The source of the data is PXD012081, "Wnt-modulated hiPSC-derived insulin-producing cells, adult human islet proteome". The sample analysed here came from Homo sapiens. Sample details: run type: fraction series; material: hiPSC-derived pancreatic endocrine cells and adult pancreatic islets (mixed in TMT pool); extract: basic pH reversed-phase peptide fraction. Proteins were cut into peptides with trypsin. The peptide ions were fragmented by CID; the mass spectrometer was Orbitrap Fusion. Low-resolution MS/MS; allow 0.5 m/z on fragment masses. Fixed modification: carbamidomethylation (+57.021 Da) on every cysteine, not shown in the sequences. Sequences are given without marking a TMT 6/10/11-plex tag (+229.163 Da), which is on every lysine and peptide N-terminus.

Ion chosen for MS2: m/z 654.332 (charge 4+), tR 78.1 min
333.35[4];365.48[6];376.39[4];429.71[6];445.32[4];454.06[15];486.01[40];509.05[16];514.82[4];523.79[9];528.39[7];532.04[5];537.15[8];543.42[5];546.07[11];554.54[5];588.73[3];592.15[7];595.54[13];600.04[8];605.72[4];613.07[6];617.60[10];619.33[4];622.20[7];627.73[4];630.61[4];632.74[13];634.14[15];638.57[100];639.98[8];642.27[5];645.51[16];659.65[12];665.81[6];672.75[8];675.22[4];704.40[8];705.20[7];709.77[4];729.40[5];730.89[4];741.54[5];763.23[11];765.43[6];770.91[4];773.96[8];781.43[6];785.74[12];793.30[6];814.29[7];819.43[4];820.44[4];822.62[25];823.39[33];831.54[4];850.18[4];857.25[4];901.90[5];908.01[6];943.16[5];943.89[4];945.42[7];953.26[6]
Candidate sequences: {"YFLQATHVQPDDIGAHM(+15.99)NVGR": 0.99}
Mods: oxidation on M17; Matched intensity: 25%; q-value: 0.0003; Protein match: Protein O-mannosyl-transferase TMTC3 (TMTC3, Q6ZXV5); Species: Homo sapiens
Matched peaks: 445.32 -> y4 | 729.40 -> y6 | 486.01 -> y9++ | 763.23 -> y14++ | 509.05 -> y14+++ | 781.43 -> b4 | 546.07 -> b7++ | 595.54 -> b8++ | 659.65 -> b9++ | 823.39 -> b12++